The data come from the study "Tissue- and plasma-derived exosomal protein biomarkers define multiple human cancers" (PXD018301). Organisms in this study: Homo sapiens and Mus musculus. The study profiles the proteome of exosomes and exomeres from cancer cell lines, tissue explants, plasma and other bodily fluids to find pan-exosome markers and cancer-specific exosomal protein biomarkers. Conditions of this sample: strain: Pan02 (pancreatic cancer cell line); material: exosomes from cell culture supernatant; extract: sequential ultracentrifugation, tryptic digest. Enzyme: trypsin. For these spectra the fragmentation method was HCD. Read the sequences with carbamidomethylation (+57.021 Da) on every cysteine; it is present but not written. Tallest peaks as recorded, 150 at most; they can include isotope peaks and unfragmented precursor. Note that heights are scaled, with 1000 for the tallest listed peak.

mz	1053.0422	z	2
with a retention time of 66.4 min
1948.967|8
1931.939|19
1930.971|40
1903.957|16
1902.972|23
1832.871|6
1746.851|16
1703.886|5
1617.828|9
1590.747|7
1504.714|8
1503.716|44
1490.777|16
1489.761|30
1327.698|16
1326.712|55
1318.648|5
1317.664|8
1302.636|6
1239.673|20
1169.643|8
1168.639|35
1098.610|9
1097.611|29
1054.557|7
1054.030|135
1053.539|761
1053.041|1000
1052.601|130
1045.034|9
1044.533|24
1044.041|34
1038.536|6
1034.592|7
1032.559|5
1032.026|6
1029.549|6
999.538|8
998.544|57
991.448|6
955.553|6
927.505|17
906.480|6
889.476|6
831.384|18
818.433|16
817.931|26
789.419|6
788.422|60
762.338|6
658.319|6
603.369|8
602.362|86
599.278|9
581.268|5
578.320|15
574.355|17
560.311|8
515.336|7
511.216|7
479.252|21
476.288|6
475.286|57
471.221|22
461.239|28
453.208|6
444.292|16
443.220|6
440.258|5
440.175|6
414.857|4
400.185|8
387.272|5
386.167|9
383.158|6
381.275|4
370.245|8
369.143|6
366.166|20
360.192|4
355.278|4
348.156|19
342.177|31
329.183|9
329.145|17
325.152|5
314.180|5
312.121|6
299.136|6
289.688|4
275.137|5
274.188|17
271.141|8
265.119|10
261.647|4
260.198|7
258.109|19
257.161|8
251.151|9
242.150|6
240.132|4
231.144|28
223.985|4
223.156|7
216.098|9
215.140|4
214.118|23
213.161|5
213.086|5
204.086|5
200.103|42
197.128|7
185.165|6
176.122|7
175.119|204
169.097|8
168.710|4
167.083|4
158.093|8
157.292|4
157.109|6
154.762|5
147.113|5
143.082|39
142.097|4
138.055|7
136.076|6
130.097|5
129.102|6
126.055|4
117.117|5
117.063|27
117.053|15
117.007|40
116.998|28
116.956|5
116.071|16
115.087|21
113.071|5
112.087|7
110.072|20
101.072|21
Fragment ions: 101.072 = imm Q, 112.087 = imm R-NH3, 115.087 = a2+, 136.076 = imm Y, 143.082 = b2+, 157.109 = y1-H2O+, 158.093 = y1-NH3+, 175.119 = y1+, 176.122 = y1+ M+1, 185.165 = internal-LV-CO, 200.103 = internal-AQ, 213.161 = internal-LV, 214.118 = b3+, 216.098 = internal-SAG, 242.150 = internal-AAV, 257.161 = y2-NH3+, 258.109 = internal-QE, 271.141 = internal-AAQ, 274.188 = y2+, 314.180 = a4+, 325.152 = b4-NH3+, 329.145 = internal-AQE, 329.183 = internal-SAAV, 342.177 = b4+, 370.245 = y3-NH3+, 386.167 = internal-QEQ, 387.272 = y3+, 400.185 = internal-AAQE, 444.292 = y4+, 453.208 = b5-H2O+, 471.221 = b5+, 515.336 = y5+, 581.268 = b6-H2O+, 599.278 = b6+, 602.362 = y6+, 603.369 = y6+ M+1, 762.338 = b7+, 788.422 = y8+, 789.419 = y8+ M+1, 817.931 = y16++, 818.433 = y16++ M+1, 927.505 = y9-NH3+, 991.448 = b10+, 998.544 = y10-NH3+, 1044.041 = prec-H2O++, 1053.041 = prec++, 1053.539 = prec++ M+1, 1097.611 = y11-NH3+, 1098.610 = y11-NH3+ M+1, 1168.639 = y12-NH3+, 1169.643 = y12-NH3+ M+1, 1239.673 = y13-NH3+, 1317.664 = b13+, 1326.712 = y14-NH3+, 1489.761 = y15-NH3+, 1490.777 = y15-NH3+ M+1, 1503.716 = b15+, 1504.714 = b15+ M+1, 1590.747 = b16+, 1617.828 = y16-NH3+, 1902.972 = a20+, 1930.971 = b20+
Match: AAAQEQYSAAVARGESAGLVR (99%)
Formula: C88H145N29O31 | Theoretical neutral mass: 2104.0661 Da | Error: +1.8 ppm | Matched intensity: 74% | Source protein: Inter-alpha-trypsin inhibitor heavy chain H4 (ITIH4, Q3T052) | Residues: 100-120 | Organism: Bos taurus | Residues whose order the peaks leave open: S8-A10, V11-R13, G14-E15